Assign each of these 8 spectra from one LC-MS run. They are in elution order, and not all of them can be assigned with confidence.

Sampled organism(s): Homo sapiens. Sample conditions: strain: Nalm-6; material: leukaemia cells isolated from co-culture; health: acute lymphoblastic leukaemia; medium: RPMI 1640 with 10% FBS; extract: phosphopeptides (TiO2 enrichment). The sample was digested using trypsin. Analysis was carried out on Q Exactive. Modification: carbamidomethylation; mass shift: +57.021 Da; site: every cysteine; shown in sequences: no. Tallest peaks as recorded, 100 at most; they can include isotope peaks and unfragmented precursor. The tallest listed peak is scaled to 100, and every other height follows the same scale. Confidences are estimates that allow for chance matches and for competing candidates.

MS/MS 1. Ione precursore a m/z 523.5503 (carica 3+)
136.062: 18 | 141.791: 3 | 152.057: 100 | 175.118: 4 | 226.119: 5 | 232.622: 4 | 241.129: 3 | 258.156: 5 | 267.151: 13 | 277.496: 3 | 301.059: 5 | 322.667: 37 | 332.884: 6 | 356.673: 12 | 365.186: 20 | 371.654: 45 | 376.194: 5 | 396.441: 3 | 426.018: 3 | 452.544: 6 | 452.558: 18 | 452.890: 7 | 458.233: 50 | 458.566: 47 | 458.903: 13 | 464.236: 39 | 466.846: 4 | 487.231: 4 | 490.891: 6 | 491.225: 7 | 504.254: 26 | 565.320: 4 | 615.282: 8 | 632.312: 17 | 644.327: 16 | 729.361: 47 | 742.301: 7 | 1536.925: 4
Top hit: TRHS[+79.9663]PT[+79.9663]PQQSNR [99%]
Elemental formula: C56H95N23O26P2
Precursor mass error: -0.2 ppm
Explained intensity: 43%
From protein: Serine/arginine repetitive matrix protein 1 (SRRM1, Q8IYB3)
Taxon: Homo sapiens
Fragment annotation:
175.118: y1
226.119: internal-PQ
232.622: b4-H3PO4++
241.129: b2-NH3
258.156: b2
356.673: y6-NH3++
365.186: y6++
371.654: b6-H3PO4++
376.194: y3
464.236: b4-H3PO4
487.231: y4-NH3
490.891: precursor-H3PO4+++
491.225: precursor-H3PO4+++ isotope
504.254: y4
615.282: y5-NH3
632.312: y5
729.361: y6
742.301: b6-H3PO4

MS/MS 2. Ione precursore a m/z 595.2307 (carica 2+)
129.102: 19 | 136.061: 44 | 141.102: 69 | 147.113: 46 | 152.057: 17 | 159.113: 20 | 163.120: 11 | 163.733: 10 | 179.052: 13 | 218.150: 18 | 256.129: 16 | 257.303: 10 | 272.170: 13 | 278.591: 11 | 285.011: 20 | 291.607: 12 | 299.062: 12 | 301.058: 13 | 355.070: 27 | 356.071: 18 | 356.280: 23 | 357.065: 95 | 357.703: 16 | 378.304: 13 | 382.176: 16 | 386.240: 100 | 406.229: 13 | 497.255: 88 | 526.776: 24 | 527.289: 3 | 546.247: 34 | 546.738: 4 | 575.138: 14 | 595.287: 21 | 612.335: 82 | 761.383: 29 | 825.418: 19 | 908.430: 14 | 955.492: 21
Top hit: S[+79.9663]VSGS[+79.9663]PEPAAK [85%]; alternatively S[+79.9663]VS[+79.9663]GSPEPAAK [10%]
Elemental formula: C43H74N12O23P2
Precursor mass error: +0.3 ppm
Explained intensity: 32%
From protein: Serine/arginine repetitive matrix protein 1 (SRRM1, Q8IYB3)
Taxon: Homo sapiens
Fragment annotation for the leading candidate:
129.102: y1-H2O
147.113: y1
218.150: y2
256.129: b3-H3PO4
386.240: y4
546.247: precursor-H3PO4++
612.335: y6
825.418: y9-H3PO4

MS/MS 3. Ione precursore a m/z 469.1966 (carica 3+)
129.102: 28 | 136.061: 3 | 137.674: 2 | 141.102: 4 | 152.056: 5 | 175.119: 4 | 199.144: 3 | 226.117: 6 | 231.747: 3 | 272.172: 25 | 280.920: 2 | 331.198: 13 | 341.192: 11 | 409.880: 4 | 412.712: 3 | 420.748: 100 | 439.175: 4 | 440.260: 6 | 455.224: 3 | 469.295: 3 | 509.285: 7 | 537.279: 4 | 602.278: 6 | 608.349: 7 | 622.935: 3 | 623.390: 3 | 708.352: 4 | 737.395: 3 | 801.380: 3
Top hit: KEQSEVS[+79.9663]VS[+79.9663]PR [95%]
Elemental formula: C51H90N16O26P2
Precursor mass error: -0.5 ppm
Explained intensity: 22%
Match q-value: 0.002
From protein: Arginine/serine-rich coiled-coil protein 2 (RSRC2, Q7L4I2)
Taxon: Homo sapiens
Fragment annotation:
175.119: y1
272.172: y2
341.192: y3-H3PO4
439.175: y3
440.260: y4-H3PO4
455.224: b4-H2O
602.278: b5

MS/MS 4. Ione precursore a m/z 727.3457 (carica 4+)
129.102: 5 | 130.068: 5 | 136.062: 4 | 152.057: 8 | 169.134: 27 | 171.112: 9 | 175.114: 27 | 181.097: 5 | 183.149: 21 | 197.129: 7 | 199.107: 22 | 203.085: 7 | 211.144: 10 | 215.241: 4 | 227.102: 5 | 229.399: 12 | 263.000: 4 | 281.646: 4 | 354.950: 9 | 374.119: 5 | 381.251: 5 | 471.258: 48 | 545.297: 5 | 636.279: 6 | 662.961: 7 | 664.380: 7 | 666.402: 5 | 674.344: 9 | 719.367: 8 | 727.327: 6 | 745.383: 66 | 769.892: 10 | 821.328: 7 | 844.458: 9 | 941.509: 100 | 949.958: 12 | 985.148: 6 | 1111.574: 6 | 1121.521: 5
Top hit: MAPTPIPTRS[+79.9663]PSDSSTASTPVAEQIER [15%]; alternatively MAPT[+79.9663]PIPTRSPSDSSTASTPVAEQIER [10%]; alternatively MAPTPIPTRSPSDSSTAST[+79.9663]PVAEQIER [10%]; alternatively MAPTPIPTRSPSDSSTAS[+79.9663]TPVAEQIER [5%]
Fragment annotation for the leading candidate:
169.134: internal-PV-CO
171.112: internal-VA
181.097: internal-PT-H2O
183.149: internal-PI-CO
197.129: internal-PV
199.107: internal-PT
203.085: b2
211.144: internal-PI
471.258: y8++
545.297: y4
674.344: y5
745.383: y6
844.458: y7
941.509: y8
1111.574: y10-H2O

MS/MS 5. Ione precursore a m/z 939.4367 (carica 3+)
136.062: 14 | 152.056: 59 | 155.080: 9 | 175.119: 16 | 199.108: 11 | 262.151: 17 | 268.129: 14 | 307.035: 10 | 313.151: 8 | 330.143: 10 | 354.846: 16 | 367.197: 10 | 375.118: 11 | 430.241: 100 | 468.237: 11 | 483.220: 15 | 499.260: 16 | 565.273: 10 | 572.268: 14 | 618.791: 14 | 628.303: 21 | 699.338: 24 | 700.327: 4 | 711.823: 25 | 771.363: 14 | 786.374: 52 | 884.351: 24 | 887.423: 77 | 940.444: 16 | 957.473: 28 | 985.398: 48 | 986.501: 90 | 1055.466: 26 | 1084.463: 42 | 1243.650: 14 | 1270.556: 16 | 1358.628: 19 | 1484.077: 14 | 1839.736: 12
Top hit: GTTATSAQANSTPTSVASVVTSAES[+79.9663]PASR [90%]
Elemental formula: C110H187N34O50P
Precursor mass error: +0.3 ppm
Explained intensity: 55%
From protein: Transcriptional repressor p66-alpha (GATAD2A, Q86YP4)
Taxon: Homo sapiens
Fragment annotation:
175.119: y1
199.108: internal-TP
262.151: y2
313.151: b4-H2O
430.241: y4
499.260: y5-H3PO4
572.268: b7-H2O
628.303: y6-H3PO4
699.338: y7-H3PO4
700.327: b8-H2O
771.363: b9-H2O
786.374: y8-H3PO4
884.351: y8
887.423: y9-H3PO4
985.398: y9
1084.463: y10
1270.556: y12
1358.628: b15-H2O

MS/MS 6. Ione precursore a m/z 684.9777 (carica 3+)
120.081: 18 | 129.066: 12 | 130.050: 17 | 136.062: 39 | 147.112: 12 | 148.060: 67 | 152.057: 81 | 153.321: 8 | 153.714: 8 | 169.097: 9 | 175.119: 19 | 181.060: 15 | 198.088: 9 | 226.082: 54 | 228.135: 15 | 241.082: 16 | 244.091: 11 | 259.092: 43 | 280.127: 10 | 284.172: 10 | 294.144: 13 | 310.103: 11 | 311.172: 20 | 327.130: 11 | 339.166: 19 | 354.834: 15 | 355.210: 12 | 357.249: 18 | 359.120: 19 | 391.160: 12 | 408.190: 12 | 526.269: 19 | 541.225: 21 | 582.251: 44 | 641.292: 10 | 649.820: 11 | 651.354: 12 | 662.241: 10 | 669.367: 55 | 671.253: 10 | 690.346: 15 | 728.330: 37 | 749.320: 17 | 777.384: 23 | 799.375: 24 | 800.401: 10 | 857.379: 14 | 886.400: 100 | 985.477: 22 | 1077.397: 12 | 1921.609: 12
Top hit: S[+79.9663]PTGPSNSFLANMGGTVAHK [80%]
Fragment annotation:
120.081: F immonium
147.112: y1
284.172: y2
355.210: y3
651.354: y7-H2O
669.367: y7
800.401: y8
857.379: b9-H3PO4
985.477: y10

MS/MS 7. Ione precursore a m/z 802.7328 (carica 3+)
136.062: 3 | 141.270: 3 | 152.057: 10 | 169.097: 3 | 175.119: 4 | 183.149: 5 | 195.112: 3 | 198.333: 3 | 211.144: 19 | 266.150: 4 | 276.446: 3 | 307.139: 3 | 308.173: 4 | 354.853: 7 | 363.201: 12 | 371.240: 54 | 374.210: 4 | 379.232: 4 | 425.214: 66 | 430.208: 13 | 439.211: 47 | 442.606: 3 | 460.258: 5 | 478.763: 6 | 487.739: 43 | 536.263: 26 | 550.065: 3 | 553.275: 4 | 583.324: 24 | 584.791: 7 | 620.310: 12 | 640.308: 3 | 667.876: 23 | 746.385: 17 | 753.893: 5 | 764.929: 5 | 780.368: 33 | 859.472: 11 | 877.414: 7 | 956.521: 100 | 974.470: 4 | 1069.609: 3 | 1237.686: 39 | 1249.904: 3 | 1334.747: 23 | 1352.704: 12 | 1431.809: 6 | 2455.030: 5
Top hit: HGLTSGSAS[+79.9663]PPPPALPLYPDPVR [98%]
Elemental formula: C106H165N28O34P
Precursor mass error: -0.6 ppm
Explained intensity: 82%
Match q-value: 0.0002
From protein: Zinc finger protein 592 (ZNF592, Q92610)
Taxon: Homo sapiens
Fragment annotation:
169.097: internal-PA
175.119: y1
183.149: internal-LP-CO
195.112: internal-PP
211.144: internal-LP
266.150: internal-PPA
308.173: b3
363.201: internal-PPPA
371.240: y3
374.210: internal-PLY
379.232: internal-PPAL
439.211: b10-H3PO4++
460.258: internal-PPPPA
478.763: y8++
487.739: b11-H3PO4++
536.263: b12-H3PO4++
553.275: b6
583.324: y5
584.791: b13-H3PO4++
620.310: b14-H3PO4++
640.308: b7
667.876: y12++
746.385: y6
764.929: y14++
780.368: b9-H3PO4
859.472: y7
877.414: b10-H3PO4
956.521: y8
974.470: b11-H3PO4
1069.609: y9
1237.686: y11
1334.747: y12
1352.704: b15-H3PO4
1431.809: y13

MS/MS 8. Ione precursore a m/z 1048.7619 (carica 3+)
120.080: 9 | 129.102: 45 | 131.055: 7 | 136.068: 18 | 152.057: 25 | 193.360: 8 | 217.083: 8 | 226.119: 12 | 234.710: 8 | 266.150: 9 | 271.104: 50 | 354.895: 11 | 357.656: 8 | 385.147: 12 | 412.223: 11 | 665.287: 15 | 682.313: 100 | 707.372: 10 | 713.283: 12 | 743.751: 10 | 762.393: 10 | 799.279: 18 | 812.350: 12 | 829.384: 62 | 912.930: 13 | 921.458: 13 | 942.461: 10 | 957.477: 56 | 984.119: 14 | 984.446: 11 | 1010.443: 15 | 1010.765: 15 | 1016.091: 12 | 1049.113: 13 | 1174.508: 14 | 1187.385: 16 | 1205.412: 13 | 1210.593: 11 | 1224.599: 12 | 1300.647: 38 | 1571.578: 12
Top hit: DTYS[+79.9663]DRSGSSS[+79.9663]PDSEITELKFPSINHD [20%]; alternatively DTYSDRS[+79.9663]GSSS[+79.9663]PDSEITELKFPSINHD [10%]; alternatively DTYSDRSGS[+79.9663]SS[+79.9663]PDSEITELKFPSINHD [10%]; alternatively DTY[+79.9663]SDRSGSSS[+79.9663]PDSEITELKFPSINHD [10%]
Fragment annotation for the leading candidate:
120.080: F immonium
217.083: b2
271.104: y2
385.147: y3
665.287: y6-NH3
682.313: y6
707.372: y12++
812.350: y7-NH3
829.384: y7
912.930: y16-NH3++
921.458: y16++
957.477: y8
1016.091: precursor-H3PO4+++
1205.412: b11-H3PO4
1300.647: y11